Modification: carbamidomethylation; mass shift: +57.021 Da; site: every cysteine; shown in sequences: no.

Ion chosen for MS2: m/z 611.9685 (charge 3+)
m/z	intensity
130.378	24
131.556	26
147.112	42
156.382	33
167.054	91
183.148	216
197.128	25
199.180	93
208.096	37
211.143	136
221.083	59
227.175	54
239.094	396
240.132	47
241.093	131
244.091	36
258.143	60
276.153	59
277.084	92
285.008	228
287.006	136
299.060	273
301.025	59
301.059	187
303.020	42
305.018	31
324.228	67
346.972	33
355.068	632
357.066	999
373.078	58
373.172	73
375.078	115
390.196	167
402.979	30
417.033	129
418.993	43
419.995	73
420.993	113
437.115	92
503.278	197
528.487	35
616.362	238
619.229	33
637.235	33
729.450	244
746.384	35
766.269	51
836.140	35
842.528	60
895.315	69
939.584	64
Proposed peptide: M[+15.9949]ECSLEEPLILINEK
ID confidence: 0.99
Modified residues: oxidation on M1 | Formula: C78H132N18O28S2 | Calculated mass: 1832.8900 Da | Share of listed intensity explained: 25% | Measured neutral mass: 1832.884 Da | Residues whose order the peaks leave open: M1-E2, S4-L5
Matched peaks:
m/z 147.112: y1
m/z 258.143: y2-H2O
m/z 276.153: y2
m/z 277.084: b2
m/z 324.228: int PLI
m/z 373.172: y3-NH3
m/z 390.196: y3
m/z 437.115: b3
m/z 503.278: y4
m/z 616.362: y5
m/z 637.235: b5
m/z 729.450: y6
m/z 766.269: b6
m/z 842.528: y7
m/z 895.315: b7
m/z 939.584: y8

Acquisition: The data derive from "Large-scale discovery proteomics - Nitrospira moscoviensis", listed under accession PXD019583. The sample is from Nitrospira moscoviensis. The proteins underwent trypsin digestion. Spectra were acquired on Q Exactive.